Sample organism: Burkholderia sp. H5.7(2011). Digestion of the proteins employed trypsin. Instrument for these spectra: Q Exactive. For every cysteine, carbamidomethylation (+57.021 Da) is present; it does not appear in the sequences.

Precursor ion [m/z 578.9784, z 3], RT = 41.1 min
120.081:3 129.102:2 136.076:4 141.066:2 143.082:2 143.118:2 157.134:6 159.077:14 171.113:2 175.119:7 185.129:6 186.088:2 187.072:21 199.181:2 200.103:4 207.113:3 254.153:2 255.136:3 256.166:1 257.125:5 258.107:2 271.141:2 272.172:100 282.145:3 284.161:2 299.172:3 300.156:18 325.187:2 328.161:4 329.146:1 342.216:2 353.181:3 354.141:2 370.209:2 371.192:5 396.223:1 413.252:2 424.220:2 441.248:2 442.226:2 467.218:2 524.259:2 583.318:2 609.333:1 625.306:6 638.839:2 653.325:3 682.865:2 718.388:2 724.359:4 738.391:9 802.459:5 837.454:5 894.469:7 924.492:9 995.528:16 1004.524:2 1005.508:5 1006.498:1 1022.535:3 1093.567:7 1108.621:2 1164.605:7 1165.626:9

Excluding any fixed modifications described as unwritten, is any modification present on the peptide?
No, there is none to report.

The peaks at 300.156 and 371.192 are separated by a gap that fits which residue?
The step is 71.036; alanine (A) has residue mass 71.037 and matches it.

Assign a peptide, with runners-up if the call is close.
* DALAAQGIASVITHDPR, probability 0.99

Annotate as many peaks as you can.
143.08 is int. AA, 143.12 is int. GI-CO, 157.13 is int. AL-CO, 159.08 is a2, 171.11 is int. GI, 175.12 is y1, 185.13 is int. AL, 186.09 is int. QG, 187.07 is b2, 200.10 is int. AQ, 256.17 is int. ALA, 257.13 is int. AQG, 271.14 is int. AAQ, 272.17 is y2, 282.15 is b3-H2O, 299.17 is int. QGI, 300.16 is b3, 328.16 is int. AAQG, 353.18 is b4-H2O, 354.14 is int. THD, 370.21 is int. AQGI, 371.19 is b4, 424.22 is b5-H2O, 442.23 is b5, 524.26 is y4, 583.32 is y11^2, 625.31 is y5, 638.84 is y12-NH3^2, 682.87 is y13^2, 718.39 is y14^2, 738.39 is y6, 837.45 is y7, 924.49 is y8, 995.53 is y9, 1108.62 is y10, 1165.63 is y11